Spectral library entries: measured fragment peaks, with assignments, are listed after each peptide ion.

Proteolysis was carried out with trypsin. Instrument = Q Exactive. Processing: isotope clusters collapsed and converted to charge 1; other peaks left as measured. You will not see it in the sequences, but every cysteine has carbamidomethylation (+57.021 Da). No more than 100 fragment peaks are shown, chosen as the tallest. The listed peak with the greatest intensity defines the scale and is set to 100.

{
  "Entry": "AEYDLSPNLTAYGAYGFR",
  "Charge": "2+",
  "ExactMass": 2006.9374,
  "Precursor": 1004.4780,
  "peakList": [[1418.666, 5], [1416.689, 29, "y13"], [1407.699, 7], [1331.646, 14], [1329.654, 100, "y12"], [1232.589, 6, "y11"], [1224.566, 11], [1203.608, 4], [1118.543, 12, "y10"], [1074.565, 9], [962.487, 4], [961.496, 12], [904.426, 28, "y8"], [860.445, 7], [833.391, 30, "y7"], [679.288, 6, "b6"], [670.328, 27, "y6"], [659.301, 4], [623.264, 3], [614.306, 4], [613.304, 4, "y5"], [592.259, 4, "b5"], [584.305, 8], [564.263, 7, "a5"], [551.244, 4], [548.196, 4], [547.239, 5], [542.271, 11, "y4"], [521.186, 6], [516.231, 6], [479.172, 17, "b4"], [469.276, 67], [461.206, 4], [455.211, 5], [429.198, 5], [408.140, 11, "internal EYD"], [401.203, 5], [399.152, 5], [392.181, 12, "internal YDL"], [390.128, 12, "internal EYD-H2O"], [379.208, 11, "y3"], [372.177, 4], [364.148, 7, "b3"], [354.165, 7], [342.129, 5], [325.187, 9, "internal PNL"], [316.151, 8, "internal DLS"], [311.170, 7], [298.137, 11, "internal DLS-H2O"], [288.117, 14], [283.175, 9], [279.097, 30], [269.147, 12], [248.160, 5], [244.165, 46], [243.133, 22], [243.096, 5], [241.155, 6], [237.124, 4], [231.098, 13], [230.112, 10], [229.118, 7], [228.133, 4], [226.155, 7], [226.118, 19], [225.123, 15], [215.139, 35], [213.087, 16], [212.103, 30], [205.097, 6], [201.122, 17], [201.087, 60, "b2"], [200.139, 3], [197.128, 18], [195.076, 4], [187.071, 6], [185.128, 4], [185.092, 9], [184.108, 6], [183.113, 6], [177.102, 4], [175.119, 16, "y1"], [173.128, 4], [173.092, 31, "a2"], [167.082, 4], [159.091, 7], [159.076, 10], [155.117, 4], [155.081, 9], [147.112, 10], [141.066, 4], [136.075, 67, "Imm-Y"], [130.086, 4], [129.102, 17], [129.066, 4], [120.081, 18, "Imm-F"], [115.087, 4], [110.072, 4], [102.055, 15, "Imm-E"], [101.071, 4]]
}
Reliability: near certain, 99%

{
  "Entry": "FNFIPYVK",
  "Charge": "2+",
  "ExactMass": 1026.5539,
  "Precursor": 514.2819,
  "peakList": [[880.479, 2, "y7"], [811.433, 3], [766.446, 5, "y6"], [698.349, 2], [619.374, 4, "y5"], [585.267, 1], [561.240, 1], [506.296, 48, "y4"], [477.248, 6], [459.236, 2], [409.241, 2, "y3"], [409.184, 4, "b3"], [392.157, 2, "b3-NH3"], [378.199, 1], [374.203, 3, "internal IPY"], [364.164, 8], [360.190, 17, "internal PYV"], [330.181, 3], [261.118, 55], [246.180, 16, "y2"], [245.091, 12, "b2-NH3"], [234.122, 6, "a2"], [233.163, 5], [233.127, 12], [228.170, 3, "y2-H2O"], [228.065, 1], [217.096, 19], [211.144, 2, "internal IP"], [203.081, 2], [187.107, 11], [183.148, 2, "internal IP-CO"], [175.119, 3], [175.086, 2], [173.128, 3], [172.075, 1], [169.097, 1], [165.102, 1], [159.091, 4], [157.133, 2], [147.112, 11, "y1"], [136.076, 4, "Imm-Y"], [130.086, 6, "y1-NH3"], [130.064, 2], [129.102, 9, "y1-H2O"], [127.087, 2], [120.080, 100, "Imm-F"], [110.071, 4], [103.054, 3]]
}
Reliability: near certain, 99%

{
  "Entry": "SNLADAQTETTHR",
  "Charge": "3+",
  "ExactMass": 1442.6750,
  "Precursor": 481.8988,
  "peakList": [[1058.481, 17, "y9"], [938.173, 4], [872.405, 10, "y7"], [863.400, 15], [855.385, 13, "y7-NH3"], [837.371, 4], [798.333, 6], [749.360, 42], [744.358, 84, "y6"], [736.327, 9], [701.336, 4], [678.322, 22], [650.284, 7], [643.306, 42, "y5"], [622.799, 7], [577.065, 4], [565.256, 6, "y10++"], [531.259, 37], [514.272, 42, "y4"], [494.232, 8], [472.731, 9], [472.229, 5, "y8++"], [463.226, 6, "y8-H2O++"], [454.712, 11], [445.884, 4], [428.199, 23, "y7-NH3++"], [427.706, 15, "y7-H2O++"], [419.195, 15], [413.221, 14, "y3"], [387.199, 8], [379.205, 12], [369.176, 6, "b4-NH3"], [341.179, 30], [315.163, 12, "b3"], [315.126, 4, "internal DAQ"], [312.174, 16, "y2"], [303.175, 12], [300.153, 9, "internal LAD"], [298.136, 9, "b3-NH3"], [296.157, 9], [283.139, 6], [282.140, 3], [275.131, 4], [270.142, 60], [237.121, 11], [228.134, 5], [214.117, 25], [213.084, 8], [212.101, 4], [204.134, 4], [204.096, 4], [202.080, 100, "b2"], [201.122, 10], [200.138, 10], [200.102, 16], [199.178, 7], [197.091, 11], [192.101, 6], [187.070, 26], [186.122, 8], [185.127, 7], [185.091, 12], [185.053, 23, "b2-NH3"], [183.112, 21], [183.075, 6], [175.117, 63, "y1"], [174.085, 10, "a2"], [173.127, 15], [169.096, 10], [167.044, 4], [161.123, 3], [159.075, 24], [158.092, 11, "y1-NH3"], [157.132, 15], [157.059, 26], [155.116, 5], [155.080, 4], [147.112, 14], [141.101, 6], [141.065, 18], [136.075, 49], [130.086, 10], [129.101, 21], [129.064, 4], [120.080, 35], [115.086, 6], [115.050, 23], [110.071, 33, "Imm-H"], [104.189, 4], [102.054, 12, "Imm-E"], [101.070, 20, "Imm-Q"]]
}
Reliability: near certain, 99%

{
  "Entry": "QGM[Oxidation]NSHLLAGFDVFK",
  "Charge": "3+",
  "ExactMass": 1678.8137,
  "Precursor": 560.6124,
  "peakList": [[1385.217, 3], [1010.549, 4], [897.478, 13], [896.477, 12, "y8"], [880.409, 4], [783.399, 32, "y7"], [766.326, 18, "b7-H2O"], [712.363, 21, "y6"], [689.307, 4], [675.338, 12], [655.347, 4, "y5"], [654.227, 11, "b6-NH3"], [653.243, 33, "b6-H2O"], [635.280, 9, "b12-H2O++"], [625.248, 38], [625.234, 3], [590.228, 8], [517.168, 5, "b5-NH3"], [500.804, 3], [462.232, 4], [440.206, 6, "b8-H2O++"], [393.248, 6, "y3"], [391.159, 9, "internal AGFD"], [370.671, 3], [320.124, 14, "internal GFD"], [316.094, 11, "b3-NH3"], [298.411, 5], [294.180, 27, "y2"], [291.163, 5], [281.129, 5], [277.157, 6, "y2-NH3"], [269.123, 8, "b3-CH4SO"], [263.101, 8, "internal FD"], [249.159, 7], [246.124, 3], [244.166, 3], [243.134, 3], [233.164, 6], [226.118, 4], [225.097, 4, "internal SH"], [219.148, 7], [217.594, 3], [213.159, 8], [205.096, 6, "internal GF"], [201.123, 8], [199.180, 8], [187.108, 3], [185.164, 15], [185.127, 5, "internal LA"], [183.113, 8], [181.561, 3], [177.101, 3, "internal GF-CO"], [175.118, 6], [173.128, 12], [171.112, 6], [168.077, 3, "b2-H2O"], [167.092, 4], [159.091, 5], [157.133, 15, "internal LA-CO"], [155.082, 3], [147.112, 41, "y1"], [145.061, 2], [143.117, 7], [139.965, 3], [136.075, 32], [130.086, 27, "y1-NH3"], [129.102, 35, "y1-H2O"], [123.836, 2], [120.081, 100, "Imm-F"], [115.703, 3], [114.446, 3], [110.071, 39, "Imm-H"], [102.055, 7], [101.071, 11, "a1"]]
}
Reliability: near certain, 99%

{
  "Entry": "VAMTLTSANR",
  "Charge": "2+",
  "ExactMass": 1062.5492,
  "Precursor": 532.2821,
  "peakList": [[964.484, 18, "y9"], [951.415, 3], [893.447, 51, "y8"], [876.425, 2, "y8-NH3"], [875.437, 9, "y8-H2O"], [837.378, 8], [772.389, 4], [762.407, 85, "y7"], [748.378, 6], [744.397, 10, "y7-H2O"], [736.321, 6], [718.375, 4], [682.326, 2], [673.792, 2], [665.393, 2], [661.360, 75, "y6"], [647.332, 3], [644.332, 3, "y6-NH3"], [623.241, 14], [557.254, 3], [548.277, 100, "y5"], [534.252, 4], [530.267, 2, "y5-H2O"], [514.227, 2], [504.252, 5], [492.202, 3], [473.736, 2, "y9-H2O++"], [467.198, 2], [447.229, 37, "y4"], [430.207, 3, "y4-NH3"], [417.258, 2], [403.201, 4, "b4"], [399.198, 4], [385.241, 2], [385.192, 4, "b4-H2O"], [377.177, 5], [371.210, 4], [367.232, 6], [360.198, 8, "y3"], [343.171, 3, "y3-NH3"], [329.182, 3], [328.168, 5], [311.170, 4], [304.132, 8, "internal AMT"], [302.153, 6, "b3"], [289.160, 6, "y2"], [286.120, 11, "internal AMT-H2O"], [278.112, 6], [272.135, 10, "y2-NH3"], [267.113, 6], [257.131, 15], [242.112, 4], [239.176, 3], [233.095, 18, "internal MT"], [228.133, 9], [223.155, 3], [217.137, 4], [217.081, 2], [215.138, 11, "internal TL"], [215.085, 13, "internal MT-H2O"], [212.103, 3], [211.180, 2], [211.108, 4], [205.099, 14, "internal MT-CO"], [203.084, 5, "internal AM"], [203.066, 3], [201.123, 4], [200.138, 9], [197.128, 6, "internal TL-H2O"], [189.086, 4, "internal TS"], [187.144, 16, "internal TL-CO"], [183.112, 5], [175.119, 34, "y1"], [175.090, 6, "internal AM-CO"], [175.071, 3], [173.128, 3], [171.112, 66, "b2"], [171.077, 4, "internal TS-H2O"], [169.133, 16], [160.079, 16], [159.077, 2, "internal SA"], [158.092, 2, "y1-NH3"], [157.134, 2], [147.113, 7], [143.118, 54, "a2"], [143.081, 2], [141.102, 3], [136.075, 23], [130.086, 7], [129.102, 10], [127.086, 7], [120.081, 7], [116.071, 4], [113.071, 2], [112.087, 2, "Imm-R-NH3"], [112.076, 2], [110.071, 15], [104.053, 61, "Imm-M"], [102.055, 2], [101.071, 2]]
}
Reliability: near certain, 99%